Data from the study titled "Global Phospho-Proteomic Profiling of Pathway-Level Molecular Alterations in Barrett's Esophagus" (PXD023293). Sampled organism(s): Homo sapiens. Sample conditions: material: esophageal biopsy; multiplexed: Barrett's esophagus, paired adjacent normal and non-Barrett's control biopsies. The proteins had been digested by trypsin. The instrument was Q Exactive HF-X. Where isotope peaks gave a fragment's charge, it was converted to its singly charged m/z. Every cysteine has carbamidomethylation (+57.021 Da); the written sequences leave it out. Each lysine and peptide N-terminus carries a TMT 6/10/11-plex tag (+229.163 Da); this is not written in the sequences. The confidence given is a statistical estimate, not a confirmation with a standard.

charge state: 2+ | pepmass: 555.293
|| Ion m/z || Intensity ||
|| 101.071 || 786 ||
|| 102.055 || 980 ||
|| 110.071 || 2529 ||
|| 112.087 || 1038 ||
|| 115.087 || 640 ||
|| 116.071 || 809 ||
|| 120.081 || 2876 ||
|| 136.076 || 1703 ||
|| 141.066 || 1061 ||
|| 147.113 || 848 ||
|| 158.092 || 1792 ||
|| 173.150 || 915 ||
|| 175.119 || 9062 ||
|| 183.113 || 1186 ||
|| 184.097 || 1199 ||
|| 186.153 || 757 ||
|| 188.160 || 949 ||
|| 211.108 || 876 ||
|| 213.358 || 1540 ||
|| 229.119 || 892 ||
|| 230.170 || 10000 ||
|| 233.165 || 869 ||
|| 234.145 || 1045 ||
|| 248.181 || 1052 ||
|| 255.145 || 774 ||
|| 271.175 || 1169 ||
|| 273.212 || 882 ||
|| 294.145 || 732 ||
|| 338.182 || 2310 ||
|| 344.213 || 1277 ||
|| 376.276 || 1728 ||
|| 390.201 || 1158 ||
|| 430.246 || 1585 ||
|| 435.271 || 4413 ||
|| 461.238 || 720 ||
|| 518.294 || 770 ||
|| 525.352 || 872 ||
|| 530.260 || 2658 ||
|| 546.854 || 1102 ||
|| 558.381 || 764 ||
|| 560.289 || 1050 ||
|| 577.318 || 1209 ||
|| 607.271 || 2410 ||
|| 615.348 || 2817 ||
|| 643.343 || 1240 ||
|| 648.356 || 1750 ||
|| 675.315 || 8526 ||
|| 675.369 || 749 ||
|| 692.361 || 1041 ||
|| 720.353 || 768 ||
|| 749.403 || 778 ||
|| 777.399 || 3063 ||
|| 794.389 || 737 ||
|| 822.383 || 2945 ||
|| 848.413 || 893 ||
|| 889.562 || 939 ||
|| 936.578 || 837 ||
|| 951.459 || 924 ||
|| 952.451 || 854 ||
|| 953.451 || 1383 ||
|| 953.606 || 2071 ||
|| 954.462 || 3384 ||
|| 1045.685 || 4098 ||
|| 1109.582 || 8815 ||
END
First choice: NSEDFIR [90%]
PTMs: only the fixed ones
Theoretical neutral mass: 1108.5716 Da
Intensity explained: 45%
Bonds covered: 5 of 6
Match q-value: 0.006
Protein match: TBC domain-containing protein kinase-like protein (TBCK, Q8TEA7)
Organism: Homo sapiens
Neutral mass: 1108.571 Da
Stretches of unproven order: S2-E3
Fragment annotation: y1 175.119, y3 435.271, b1 344.213, b3 560.289, b4 675.315, b5 822.383, y1-NH3 158.092, y2-NH3 271.175, a5 794.389, precursor 1109.582, Imm-E 102.055, Imm-R-NH3 112.087, Imm-F 120.081, whole tag 230.170